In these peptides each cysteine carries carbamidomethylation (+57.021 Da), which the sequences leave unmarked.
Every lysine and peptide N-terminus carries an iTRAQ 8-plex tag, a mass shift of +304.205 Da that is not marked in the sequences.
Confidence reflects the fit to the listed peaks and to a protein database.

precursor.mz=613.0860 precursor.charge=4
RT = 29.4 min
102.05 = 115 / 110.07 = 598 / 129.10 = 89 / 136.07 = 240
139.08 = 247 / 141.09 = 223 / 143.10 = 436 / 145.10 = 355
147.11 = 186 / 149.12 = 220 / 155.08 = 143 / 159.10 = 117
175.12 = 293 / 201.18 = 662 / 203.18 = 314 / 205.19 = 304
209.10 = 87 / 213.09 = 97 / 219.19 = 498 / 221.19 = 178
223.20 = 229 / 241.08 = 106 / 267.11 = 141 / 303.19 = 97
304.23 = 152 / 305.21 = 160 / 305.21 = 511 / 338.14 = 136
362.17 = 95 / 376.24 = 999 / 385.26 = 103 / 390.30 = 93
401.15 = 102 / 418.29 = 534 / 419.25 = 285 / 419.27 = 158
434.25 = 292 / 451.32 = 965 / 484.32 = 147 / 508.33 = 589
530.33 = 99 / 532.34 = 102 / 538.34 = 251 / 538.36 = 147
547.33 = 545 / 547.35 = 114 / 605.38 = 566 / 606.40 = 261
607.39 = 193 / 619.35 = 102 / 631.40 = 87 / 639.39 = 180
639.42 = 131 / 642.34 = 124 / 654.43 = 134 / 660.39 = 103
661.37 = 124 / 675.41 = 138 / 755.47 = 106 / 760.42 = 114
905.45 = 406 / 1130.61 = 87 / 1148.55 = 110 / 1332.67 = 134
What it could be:
* LEQENDDLAHELVTSK [90%]
Mods: only the fixed ones; Calculated mass: 2448.2958 Da; Matched intensity: 20%; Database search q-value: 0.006; Precursor neutral mass: 2448.315 Da
Peak labels:
m/z 102.05: imm E
m/z 110.07: imm H
m/z 390.30: a1
m/z 418.29: b1
m/z 451.32: y1
m/z 538.36: y2
m/z 547.35: b2
m/z 639.39: y3
m/z 675.41: b3
m/z 1148.55: b7
m/z 1332.67: b9

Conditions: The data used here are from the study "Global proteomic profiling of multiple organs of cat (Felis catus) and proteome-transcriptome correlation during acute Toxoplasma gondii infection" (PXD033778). Taxonomy: Felis catus. Conditions of this sample: time: 7 days post-infection. Digestion enzyme: trypsin. Instrument for these spectra: TripleTOF 5600.